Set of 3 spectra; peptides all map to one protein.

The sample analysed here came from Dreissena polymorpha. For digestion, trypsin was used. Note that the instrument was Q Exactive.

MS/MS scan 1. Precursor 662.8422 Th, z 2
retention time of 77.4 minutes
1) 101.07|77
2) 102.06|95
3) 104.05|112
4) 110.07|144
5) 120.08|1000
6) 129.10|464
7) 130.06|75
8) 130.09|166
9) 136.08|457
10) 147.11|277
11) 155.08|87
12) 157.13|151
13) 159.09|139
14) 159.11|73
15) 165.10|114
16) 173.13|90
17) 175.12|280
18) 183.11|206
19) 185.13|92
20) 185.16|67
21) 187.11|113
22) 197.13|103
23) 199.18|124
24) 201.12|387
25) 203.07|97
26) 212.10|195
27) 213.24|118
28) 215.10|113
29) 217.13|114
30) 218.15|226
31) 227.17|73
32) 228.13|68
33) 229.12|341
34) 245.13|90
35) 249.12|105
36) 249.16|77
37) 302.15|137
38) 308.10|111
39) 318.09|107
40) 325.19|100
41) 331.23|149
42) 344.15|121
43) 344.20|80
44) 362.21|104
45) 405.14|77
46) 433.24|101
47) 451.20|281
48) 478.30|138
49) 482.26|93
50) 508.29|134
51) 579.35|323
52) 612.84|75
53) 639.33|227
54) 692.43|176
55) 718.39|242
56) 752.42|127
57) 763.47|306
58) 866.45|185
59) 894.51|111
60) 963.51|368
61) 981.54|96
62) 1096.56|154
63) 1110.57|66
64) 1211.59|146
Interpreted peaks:
y1 +K 147.11
y2 +A 218.15
y3 +L 331.23
y4 +F 478.30
y5 +T 579.35
y6 +I 692.43
y7 +A 763.47
y8 +M 894.51
y9 +S 981.54
y10 +D 1096.56
y11 +D 1211.59
b2 +LD 229.12
b3 +D 344.15
y1-H2O 129.10
y1-NH3 130.09
a2 201.12
int DDS 318.09
int ITF-H2O 344.20
int ITF 362.21
int DSMA 405.14
int AITF 433.24
M immonium 104.05
F immonium 120.08
Proposed peptide: LDDSMAITFLAK - 99%

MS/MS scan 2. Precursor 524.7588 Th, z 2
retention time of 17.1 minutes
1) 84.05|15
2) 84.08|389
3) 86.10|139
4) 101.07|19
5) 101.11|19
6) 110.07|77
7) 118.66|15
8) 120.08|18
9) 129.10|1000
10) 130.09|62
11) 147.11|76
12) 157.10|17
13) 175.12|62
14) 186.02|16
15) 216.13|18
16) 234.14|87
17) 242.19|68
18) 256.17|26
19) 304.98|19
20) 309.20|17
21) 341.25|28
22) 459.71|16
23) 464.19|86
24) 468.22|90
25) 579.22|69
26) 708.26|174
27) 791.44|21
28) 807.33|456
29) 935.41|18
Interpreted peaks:
y1 +R 175.12
y3 +C(+57.02)E 464.19
y4 +D 579.22
y5 +E 708.26
y6 +V 807.33
y7 +K 935.41
y7(2+) 468.22
b2 +LK 242.19
b3 +V 341.25
y7-NH3(2+) 459.71
E-H2O immonium 84.05
K-NH3 immonium 84.08
L/I immonium 86.10
K immonium 101.11
Proposed peptide: LKVEDC(+57.02)ER - 99%

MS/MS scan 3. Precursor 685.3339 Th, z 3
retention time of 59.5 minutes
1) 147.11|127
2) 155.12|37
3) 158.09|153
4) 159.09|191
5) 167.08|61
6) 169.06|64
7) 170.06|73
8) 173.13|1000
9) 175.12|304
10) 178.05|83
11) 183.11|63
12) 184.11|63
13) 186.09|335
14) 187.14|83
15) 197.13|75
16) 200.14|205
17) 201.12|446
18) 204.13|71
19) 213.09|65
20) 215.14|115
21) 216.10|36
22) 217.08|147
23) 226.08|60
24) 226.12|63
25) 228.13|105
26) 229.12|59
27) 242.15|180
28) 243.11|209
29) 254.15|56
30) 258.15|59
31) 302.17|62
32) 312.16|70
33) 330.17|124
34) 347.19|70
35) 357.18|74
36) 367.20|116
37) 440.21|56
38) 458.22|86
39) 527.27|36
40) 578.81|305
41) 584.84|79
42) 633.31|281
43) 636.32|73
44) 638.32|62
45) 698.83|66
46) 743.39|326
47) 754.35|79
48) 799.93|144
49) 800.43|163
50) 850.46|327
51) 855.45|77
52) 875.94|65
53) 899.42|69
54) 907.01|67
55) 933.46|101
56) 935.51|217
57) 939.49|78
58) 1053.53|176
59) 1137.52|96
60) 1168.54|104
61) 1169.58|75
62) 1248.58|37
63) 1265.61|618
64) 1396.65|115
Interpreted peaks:
y1 +K 147.11
y2 +G 204.13
y3 +Y 367.20
y5 +RD 638.32
y8 +TSL 939.49
y9 +N 1053.53
y9(2+) 527.27
y10 +D 1168.54
y11 +P 1265.61
y11(2+) 633.31
y12 +M 1396.65
y12(2+) 698.83
b2 +SI 201.12
b3 +T 302.17
y11-NH3 1248.58
y13-NH3(2+) 754.35
b2-H2O 183.11
a2 173.13
int ITD-H2O 312.16
int ITD 330.17
int DLQ 357.18
int TDLQ 458.22
Proposed peptide: SITDLQMPDNTSLRDYGK - 99%

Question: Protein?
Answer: Guanine nucleotide exchange factor VAV2 (DPMN_146761, A0A9D4F6F7).

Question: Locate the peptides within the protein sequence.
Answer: LKVEDCER (193-200), SITDLQMPDNTSLRDYGK (277-294), LDDSMAITFLAK (371-382).

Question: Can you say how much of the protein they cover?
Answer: 38 of the 564 residues, or 7%.